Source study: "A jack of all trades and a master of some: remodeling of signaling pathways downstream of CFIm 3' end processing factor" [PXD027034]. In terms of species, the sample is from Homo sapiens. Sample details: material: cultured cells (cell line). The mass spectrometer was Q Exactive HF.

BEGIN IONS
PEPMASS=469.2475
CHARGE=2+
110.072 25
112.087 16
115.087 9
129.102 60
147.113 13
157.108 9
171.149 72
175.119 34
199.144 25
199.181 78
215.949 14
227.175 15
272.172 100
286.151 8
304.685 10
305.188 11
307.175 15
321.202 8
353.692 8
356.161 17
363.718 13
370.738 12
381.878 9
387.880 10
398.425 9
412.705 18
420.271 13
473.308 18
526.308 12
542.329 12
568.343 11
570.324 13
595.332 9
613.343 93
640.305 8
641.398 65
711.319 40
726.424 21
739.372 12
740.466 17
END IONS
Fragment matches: 175.119 -> y(1)+ +R, 711.319 -> y(6)+, 356.161 -> y(6)++, 412.705 -> y(7)++ +L, 227.175 -> b(2)+ +LL, 157.108 -> y(1)-H2O+, 613.343 -> y(6)-H3PO4+, 307.175 -> y(6)-H3PO4++, 726.424 -> y(7)-H3PO4+, 363.718 -> y(7)-H3PO4++, 199.181 -> a(2)+, 112.087 -> imm R-NH3
Best match: LLAAQVS[+79.9663]R
Confidence in the match: firm, 99%
Formula: C37H69N12O14P | Theoretical neutral mass: 936.4794 Da | Error: +1.1 ppm | Bond coverage: 3 of 7 | Order not shown by the fragments: A3-S7